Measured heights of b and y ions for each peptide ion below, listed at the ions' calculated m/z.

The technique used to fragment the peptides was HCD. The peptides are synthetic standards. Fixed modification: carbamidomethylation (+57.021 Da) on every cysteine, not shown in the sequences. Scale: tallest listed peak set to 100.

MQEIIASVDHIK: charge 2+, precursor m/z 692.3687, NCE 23
147.113 | 10 y1
260.106 | 84 b2
260.197 | 6 y2
389.149 | 84 b3
397.256 | 9 y3
502.233 | 62 b4
512.283 | 14 y4
562.819 | 16 y10++
611.351 | 11 y5
615.317 | 21 b5
626.848 | 22 y11++
686.354 | 25 b6
698.383 | 47 y6
769.420 | 96 y7
882.504 | 100 y8
995.588 | 47 y9
1124.631 | 85 y10
1237.625 | 9 b11

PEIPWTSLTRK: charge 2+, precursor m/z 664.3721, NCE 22
147.113 | 2 y1
227.103 | 63 b2
303.214 | 1 y2
340.187 | 87 b3
404.262 | 1 y3
437.239 | 1 b4
494.782 | 26 y8++
517.346 | 1 y4
551.324 | 46 y9++
591.319 | 7 b10++
604.378 | 5 y5
615.846 | 4 y10++
623.319 | 3 b5
705.425 | 5 y6
724.366 | 2 b6
891.505 | 4 y7
988.557 | 100 y8
1101.641 | 7 y9

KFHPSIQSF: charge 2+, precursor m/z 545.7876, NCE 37
166.086 | 100 y1
253.118 | 52 y2
276.171 | 14 b2
299.161 | 11 b5++
355.703 | 3 b6++
381.177 | 4 y3
413.230 | 70 b3
419.732 | 5 b7++
510.282 | 2 b4
581.293 | 1 y5
597.314 | 18 b5
678.346 | 7 y6
710.398 | 27 b6
838.457 | 16 b7
925.489 | 5 b8

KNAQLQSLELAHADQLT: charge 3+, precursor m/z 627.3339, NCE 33
120.066 | 100 y1
233.150 | 15 y2
314.182 | 8 b3
342.195 | 5 b6++
442.241 | 18 b4
555.325 | 19 b5
667.365 | 21 b12++
683.383 | 13 b6
702.883 | 18 b13++
760.397 | 85 b14++
770.416 | 15 b7
824.426 | 73 b15++
880.968 | 9 b16++
883.500 | 16 b8
997.495 | 6 y9
1012.542 | 13 b9
1125.626 | 8 b10
1196.663 | 20 b11

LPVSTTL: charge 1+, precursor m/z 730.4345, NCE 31
211.144 | 100 b2
233.150 | 32 y2
310.213 | 52 b3
334.197 | 18 y3
397.245 | 31 b4
498.292 | 20 b5
617.350 | 65 y6

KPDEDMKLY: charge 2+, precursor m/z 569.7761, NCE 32
182.081 | 86 y1
226.155 | 16 b2
295.165 | 52 y2
423.260 | 13 y3
479.239 | 59 b8++
585.251 | 40 b5
716.292 | 100 b6
844.387 | 89 b7
957.471 | 14 b8
1010.450 | 20 y8